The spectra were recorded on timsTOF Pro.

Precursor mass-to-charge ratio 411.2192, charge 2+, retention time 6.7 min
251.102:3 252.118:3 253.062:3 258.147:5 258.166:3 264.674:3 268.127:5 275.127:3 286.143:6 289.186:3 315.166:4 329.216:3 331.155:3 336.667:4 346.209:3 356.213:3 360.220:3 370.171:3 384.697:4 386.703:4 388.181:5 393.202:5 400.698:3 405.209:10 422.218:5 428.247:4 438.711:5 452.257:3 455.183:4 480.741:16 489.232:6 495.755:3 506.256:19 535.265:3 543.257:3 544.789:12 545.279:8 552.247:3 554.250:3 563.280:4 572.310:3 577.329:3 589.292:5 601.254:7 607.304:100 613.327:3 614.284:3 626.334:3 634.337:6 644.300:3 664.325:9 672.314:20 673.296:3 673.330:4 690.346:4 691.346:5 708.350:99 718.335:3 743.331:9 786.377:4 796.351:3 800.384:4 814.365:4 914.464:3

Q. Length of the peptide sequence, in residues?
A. 7 amino acid residues.

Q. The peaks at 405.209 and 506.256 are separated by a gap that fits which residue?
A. The residue matching the gap of 101.047 is threonine (T), residue mass 101.048.

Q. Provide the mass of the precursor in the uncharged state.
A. 820.424 Da, which is the difference m/z − 1.00728 multiplied by 2.

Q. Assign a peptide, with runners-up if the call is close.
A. {"ITTTTER": "99%"}

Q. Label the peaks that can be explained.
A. y3-17 at 388.181, y3 at 405.209, y4-17 at 489.232, y4 at 506.256, y5-18 at 589.292, y5 at 607.304, y6-18 at 690.346, y6 at 708.350

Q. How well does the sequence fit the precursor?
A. Taking 411.2218 as the calculated m/z, the error equals -6.3 ppm.

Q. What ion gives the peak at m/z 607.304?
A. The peak at m/z 607.304 comes from y5, that is, the last 5 residues (TTTER), charge 1+.